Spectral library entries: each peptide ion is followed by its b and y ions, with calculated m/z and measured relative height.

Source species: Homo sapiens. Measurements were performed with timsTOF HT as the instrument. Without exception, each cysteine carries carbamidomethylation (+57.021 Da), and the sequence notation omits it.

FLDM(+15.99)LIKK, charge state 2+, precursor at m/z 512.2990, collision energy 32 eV
275.208 | 496 (y2); 376.187 | 304 (b3); 388.292 | 596 (y3); 501.376 | 251 (y4); 523.222 | 324 (b4)
636.306 | 318 (b5); 763.438 | 999 (y6); 876.522 | 245 (y7)

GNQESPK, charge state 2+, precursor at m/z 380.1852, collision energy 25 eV
244.166 | 843 (y2); 300.130 | 666 (b3); 331.198 | 999 (y3); 460.240 | 644 (y4); 588.299 | 977 (y5)

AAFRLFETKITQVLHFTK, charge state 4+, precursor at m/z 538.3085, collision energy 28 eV
395.229 | 999 (y3); 487.277 | 477 (y8^2+); 532.288 | 496 (y4); 559.335 | 400 (b5); 645.372 | 239 (y5)
703.893 | 451 (b12^2+); 706.404 | 245 (b6); 744.440 | 342 (y6); 753.427 | 857 (b13^2+); 835.446 | 335 (b7)
973.547 | 625 (y8); 1064.589 | 277 (b9); 1086.631 | 406 (y9)

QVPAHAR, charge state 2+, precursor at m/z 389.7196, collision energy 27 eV
246.156 | 44 (y2); 383.215 | 185 (y3); 454.252 | 275 (y4); 533.283 | 32 (b5); 551.305 | 999 (y5)
650.373 | 64 (y6)

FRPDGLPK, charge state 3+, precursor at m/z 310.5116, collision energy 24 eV
244.166 | 722 (y2); 304.177 | 428 (b2); 357.250 | 392 (y3); 516.257 | 928 (b4); 529.298 | 500 (y5)
573.278 | 999 (b5)

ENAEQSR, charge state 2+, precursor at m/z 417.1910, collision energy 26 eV
244.093 | 474 (b2); 262.151 | 461 (y2); 315.130 | 391 (b3); 390.210 | 781 (y3); 444.173 | 423 (b4)
519.252 | 999 (y4); 590.289 | 864 (y5); 704.332 | 346 (y6)

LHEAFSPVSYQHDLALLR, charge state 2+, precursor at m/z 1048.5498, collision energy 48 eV
251.150 | 388 (b2); 288.203 | 420 (y2); 380.193 | 420 (b3); 401.287 | 399 (y3); 451.230 | 999 (b4)
472.324 | 287 (y4); 585.408 | 893 (y5); 598.298 | 887 (b5); 685.330 | 680 (b6); 700.435 | 250 (y6)
782.383 | 213 (b7); 837.494 | 207 (y7); 881.452 | 542 (b8); 965.553 | 165 (y8); 968.484 | 159 (b9)
1128.616 | 165 (y9); 1131.547 | 276 (b10); 1215.648 | 446 (y10); 1259.605 | 234 (b11); 1396.664 | 313 (b12)
1411.769 | 510 (y12); 1498.801 | 234 (y13)